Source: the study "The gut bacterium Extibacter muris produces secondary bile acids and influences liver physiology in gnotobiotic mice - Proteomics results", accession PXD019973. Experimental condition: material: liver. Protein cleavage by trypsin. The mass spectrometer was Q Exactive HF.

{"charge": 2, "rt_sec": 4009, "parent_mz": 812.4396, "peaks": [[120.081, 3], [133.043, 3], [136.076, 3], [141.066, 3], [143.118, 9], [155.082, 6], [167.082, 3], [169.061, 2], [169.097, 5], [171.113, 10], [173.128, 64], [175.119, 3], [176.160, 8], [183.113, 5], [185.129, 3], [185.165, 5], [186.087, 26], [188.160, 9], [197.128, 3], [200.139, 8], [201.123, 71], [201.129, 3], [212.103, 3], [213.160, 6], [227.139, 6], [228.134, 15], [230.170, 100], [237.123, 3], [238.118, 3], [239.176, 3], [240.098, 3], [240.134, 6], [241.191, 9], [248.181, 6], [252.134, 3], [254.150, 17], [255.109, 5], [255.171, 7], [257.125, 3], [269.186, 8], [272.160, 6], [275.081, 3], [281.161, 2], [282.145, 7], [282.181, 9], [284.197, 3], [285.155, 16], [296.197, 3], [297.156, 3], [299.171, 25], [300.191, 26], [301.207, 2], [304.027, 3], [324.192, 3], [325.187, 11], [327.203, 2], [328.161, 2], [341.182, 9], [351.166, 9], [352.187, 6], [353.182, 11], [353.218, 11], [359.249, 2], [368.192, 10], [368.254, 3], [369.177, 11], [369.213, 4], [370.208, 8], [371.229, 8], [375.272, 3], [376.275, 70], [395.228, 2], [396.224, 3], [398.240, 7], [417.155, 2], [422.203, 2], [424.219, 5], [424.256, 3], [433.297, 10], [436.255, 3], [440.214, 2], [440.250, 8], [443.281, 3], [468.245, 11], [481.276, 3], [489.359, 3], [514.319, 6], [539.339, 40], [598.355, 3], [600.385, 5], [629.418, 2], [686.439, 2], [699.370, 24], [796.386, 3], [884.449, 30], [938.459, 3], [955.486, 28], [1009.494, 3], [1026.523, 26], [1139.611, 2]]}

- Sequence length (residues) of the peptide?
  Its length is 13 residues.

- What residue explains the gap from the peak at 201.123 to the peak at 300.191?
  The two peaks differ by 99.068; this matches valine (V), residue mass 99.068.

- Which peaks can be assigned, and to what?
  133.043	immonium C(cam)
136.076	immonium Y
143.118	internal VA-CO
171.113	internal VA
173.128	a2
183.113	b2-H2O
185.129	internal LA
185.165	internal LV-CO
186.087	internal AN
200.139	internal NL-CO
201.123	b2
213.160	internal LV
228.134	internal NL
230.170	tag ion
257.125	internal AAN
275.081	internal NC[+57.0215]
282.181	b3-H2O
284.197	internal LVA
285.155	internal VAN
299.171	internal ANL
300.191	b3
327.203	internal LAAA
328.161	internal AAAN
353.218	b4-H2O
359.249	y1-NH3
370.208	internal ANLA
371.229	b4
376.275	y1
398.240	internal LVAN
417.155	internal AANC[+57.0215]
468.245	b5-NH3
539.339	y2
598.355	b6
699.370	y3
796.386	y4-NH3
884.449	y5
938.459	y6-NH3
955.486	y6
1009.494	y7-NH3
1026.523	y7
1139.611	y8

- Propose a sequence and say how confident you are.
  SLVANLAAANC[+57.0215]YK[+229.1629]
Estimated probability: 0.99
Close rivals: none in contention

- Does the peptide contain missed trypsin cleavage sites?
  Zero missed sites.

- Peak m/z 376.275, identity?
  m/z 376.275, ion y1, the last residue (K), charge 1+.

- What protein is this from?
  Adenosine kinase (Adk, P55264), residues 149 to 161.

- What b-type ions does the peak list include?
  b2, b3, b4 and b6.